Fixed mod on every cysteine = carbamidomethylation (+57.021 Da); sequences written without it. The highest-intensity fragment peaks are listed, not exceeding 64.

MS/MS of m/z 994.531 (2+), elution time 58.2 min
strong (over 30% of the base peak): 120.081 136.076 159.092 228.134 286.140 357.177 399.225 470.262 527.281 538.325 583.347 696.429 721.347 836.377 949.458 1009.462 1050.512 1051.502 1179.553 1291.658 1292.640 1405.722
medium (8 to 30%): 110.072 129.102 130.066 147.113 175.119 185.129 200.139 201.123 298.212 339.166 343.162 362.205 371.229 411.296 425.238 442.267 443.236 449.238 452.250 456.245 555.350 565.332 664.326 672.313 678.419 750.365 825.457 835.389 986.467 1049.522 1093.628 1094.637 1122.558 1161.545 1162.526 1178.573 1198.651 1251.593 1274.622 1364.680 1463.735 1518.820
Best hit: LGDLALLLETLN[+0.9840]GSQSGASK
Certainty: confident, 99%
Share of listed intensity explained: 60%
Bond coverage: 14 of 19
Protein match: Fanconi anemia group G protein (FANCG, O15287)
Location: 156-175
Taxon: Homo sapiens
Observed mass: 1987.047 Da
Order taken from the database: L1-D3, S14-Q15, G17-S19
What each peak is:
- 129.102: y1-H2O+
- 147.113: y1+
- 185.129: int. LA
- 286.140: b3+
- 298.212: int. LAL
- 357.177: int. GDLA
- 362.205: y4+
- 371.229: a4+
- 399.225: b4+
- 411.296: int. LALL
- 442.267: a5+
- 449.238: y5+
- 452.250: b5-H2O+
- 470.262: b5+
- 555.350: a6+
- 565.332: b6-H2O+
- 583.347: b6+
- 664.326: y7+
- 678.419: b7-H2O+
- 696.429: b7+
- 721.347: y8+
- 836.377: y9+
- 949.458: y10+
- 1050.512: y11+
- 1161.545: y12-H2O+
- 1162.526: y12-NH3+
- 1179.553: y12+
- 1274.622: y13-H2O+
- 1292.640: y13+
- 1405.722: y14+
- 1518.820: y15+

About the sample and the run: Organism: Homo sapiens. The protease here was trypsin. Fragmentation was done with HCD.